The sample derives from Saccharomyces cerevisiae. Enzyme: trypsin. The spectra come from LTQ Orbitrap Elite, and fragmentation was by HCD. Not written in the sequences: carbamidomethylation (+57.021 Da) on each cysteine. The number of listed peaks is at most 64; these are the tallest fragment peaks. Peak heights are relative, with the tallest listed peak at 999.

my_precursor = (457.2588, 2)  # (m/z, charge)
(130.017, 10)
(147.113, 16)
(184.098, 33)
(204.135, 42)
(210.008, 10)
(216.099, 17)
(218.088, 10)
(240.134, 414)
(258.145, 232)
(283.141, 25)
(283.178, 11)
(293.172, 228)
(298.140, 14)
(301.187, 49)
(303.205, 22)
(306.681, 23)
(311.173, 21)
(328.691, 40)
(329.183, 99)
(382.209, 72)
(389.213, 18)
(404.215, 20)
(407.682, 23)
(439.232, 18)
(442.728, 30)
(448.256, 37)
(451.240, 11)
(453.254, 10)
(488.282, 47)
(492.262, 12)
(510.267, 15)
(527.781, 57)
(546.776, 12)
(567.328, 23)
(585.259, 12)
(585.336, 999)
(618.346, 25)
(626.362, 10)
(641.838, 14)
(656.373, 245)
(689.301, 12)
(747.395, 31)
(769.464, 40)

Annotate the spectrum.
y1 147.113, y2 204.135, b3-H2O 240.134, b3 258.145, int. APGG 283.141, y7++ 293.172, a4 301.187, y3 303.205, b4-H2O 311.173, y8++ 328.691, b4 329.183, int. PGGAV 382.209, int. PGGAVG 439.232, precursor-H2O++ 448.256, y6 488.282, y7 585.336, y8 656.373, y9 769.464

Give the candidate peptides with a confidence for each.
  GSLAPGGAVGK (secure)

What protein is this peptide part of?
Dihydroxy-acid dehydratase, mitochondrial (ILV3, P39522), residues 410 to 420.

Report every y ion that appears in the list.
y1, y2, y3, y6, y7, y8 and y9.

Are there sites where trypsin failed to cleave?
There are none.

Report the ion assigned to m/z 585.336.
Ion y7 is the peak at m/z 585.336: the last 7 residues (PGGAVGK), charge 1+.